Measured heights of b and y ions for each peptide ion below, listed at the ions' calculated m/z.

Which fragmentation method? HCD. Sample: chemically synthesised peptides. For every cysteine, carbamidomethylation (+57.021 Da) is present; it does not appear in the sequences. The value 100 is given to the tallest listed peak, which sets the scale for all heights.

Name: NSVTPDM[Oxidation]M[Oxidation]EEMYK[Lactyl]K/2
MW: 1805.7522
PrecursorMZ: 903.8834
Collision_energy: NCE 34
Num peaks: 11
147.113 48 y1
202.082 67 b2
301.151 100 b3
347.229 28 y2
402.198 25 b4
510.292 27 y3
641.333 22 y4
703.288 28 y10++
1046.453 22 y7
1405.568 60 y10
1506.616 17 y11

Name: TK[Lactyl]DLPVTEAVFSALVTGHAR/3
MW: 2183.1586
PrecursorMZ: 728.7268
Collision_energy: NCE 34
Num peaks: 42
175.119 10 y1
209.103 1 b3++
246.156 4 y2
271.146 1 y5++
302.171 26 b2
314.171 5 b5++
320.680 2 y6++
363.705 1 b6++
377.222 3 y7++
383.215 4 y3
412.741 2 y8++
414.229 8 b7++
417.198 62 b3
440.236 16 y4
456.257 3 y9++
478.750 11 b8++
514.269 22 b9++
529.791 3 y10++
530.282 21 b4
541.284 42 y5
563.803 8 b10++
579.325 3 y11++
627.335 5 b5
640.353 45 y6
679.365 1 y13++
726.403 17 b6
729.889 3 y14++
753.437 40 y7
824.474 35 y8
827.451 6 b7
827.949 11 y16++
911.506 73 y9
956.494 6 b8
1027.531 17 b9
1058.574 100 y10
1126.599 3 b10
1157.643 31 y11
1228.680 18 y12
1357.722 9 y13
1458.770 15 y14
1557.838 3 y15
1654.891 1 y16

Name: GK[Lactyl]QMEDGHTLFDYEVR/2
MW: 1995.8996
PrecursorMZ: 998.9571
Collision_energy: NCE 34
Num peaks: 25
175.119 66 y1
258.145 93 b2
274.187 67 y2
386.203 56 b3
403.230 9 y3
517.244 6 b4
566.293 100 y4
681.320 26 y5
806.359 7 y13++
828.389 50 y6
862.367 12 b14++
941.473 54 y7
955.394 20 b8
1042.520 77 y8
1056.442 9 b9
1169.526 9 b10
1179.579 31 y9
1236.601 79 y10
1316.594 11 b11
1351.628 45 y11
1431.621 7 b12
1480.670 41 y12
1611.711 35 y13
1723.727 7 b14
1739.769 14 y14

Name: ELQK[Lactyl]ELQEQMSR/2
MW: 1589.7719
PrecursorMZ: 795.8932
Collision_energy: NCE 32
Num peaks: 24
175.119 19 y1
243.134 14 b2
262.151 40 y2
371.193 20 b3
389.679 1 y6++
393.191 27 y3
446.221 1 y7++
471.251 1 b7++
521.250 35 y4
571.309 19 b4
610.801 4 y9++
650.293 51 y5
665.321 4 b10++
674.830 5 y10++
700.351 8 b5
731.372 2 y11++
778.351 80 y6
813.435 2 b6
891.435 85 y7
1020.478 100 y8
1070.536 2 b8
1220.594 63 y9
1329.635 1 b10
1348.653 15 y10

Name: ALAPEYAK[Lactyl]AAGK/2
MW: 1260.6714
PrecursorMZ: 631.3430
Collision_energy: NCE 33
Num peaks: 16
147.113 5 y1
185.128 72 b2
204.134 12 y2
256.166 13 b3
275.171 10 y3
346.208 15 y4
390.716 1 y7++
455.237 2 y8++
503.764 100 y9++
539.282 7 y10++
546.325 16 y5
617.362 25 y6
780.425 59 y7
909.468 37 y8
1006.520 65 y9
1077.557 16 y10

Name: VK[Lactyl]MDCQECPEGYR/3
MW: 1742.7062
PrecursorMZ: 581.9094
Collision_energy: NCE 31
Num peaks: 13
175.119 40 y1
273.633 2 b4++
300.192 31 b2
311.153 28 y5++
338.182 17 y2
391.169 1 y6++
395.204 18 y3
431.232 20 b3
524.246 14 y4
546.259 19 b4
621.299 100 y5
822.826 1 y12++
910.372 2 y7

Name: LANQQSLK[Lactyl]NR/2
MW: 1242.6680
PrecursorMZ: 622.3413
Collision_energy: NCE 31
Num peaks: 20
175.119 28 y1
185.128 33 b2
289.162 29 y2
299.171 17 b3
409.230 6 y6++
427.230 13 b4
473.259 8 y7++
489.278 69 y3
530.281 5 y8++
555.289 6 b5
565.799 2 y9++
602.362 30 y4
642.321 2 b6
689.394 100 y5
755.405 6 b7
817.453 72 y6
945.511 29 y7
1059.554 20 y8
1069.564 2 b9
1130.591 12 y9